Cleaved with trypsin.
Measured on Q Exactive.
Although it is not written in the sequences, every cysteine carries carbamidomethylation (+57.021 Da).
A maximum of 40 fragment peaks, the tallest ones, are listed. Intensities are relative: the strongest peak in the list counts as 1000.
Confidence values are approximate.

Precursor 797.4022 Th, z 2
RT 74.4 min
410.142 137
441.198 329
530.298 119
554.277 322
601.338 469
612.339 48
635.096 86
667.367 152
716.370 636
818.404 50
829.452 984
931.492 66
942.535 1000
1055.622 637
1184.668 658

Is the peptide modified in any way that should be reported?
Yes, this peptide has phosphorylation on S1.

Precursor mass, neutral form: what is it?
Evaluating 2 × (m/z − 1.00728) gives 1592.790 Da.

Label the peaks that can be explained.
530.298  y4
601.338  y5
716.370  y6
829.452  y7
942.535  y8
1055.622  y9
1184.668  y10
441.198  b4-98
554.277  b5-98
667.367  b6-98

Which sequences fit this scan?
S[Phospho]LEELLLDANQLR
Confidence: fairly confident, 90%
Also possible: n/a

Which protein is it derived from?
Protein scribble homolog (SCRIB, Q14160), residues 37 to 49; the same sequence is also encoded elsewhere (other genes: 1).

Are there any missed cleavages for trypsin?
None present.

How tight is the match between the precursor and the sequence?
Expected m/z 797.3978; deviation +5.5 ppm.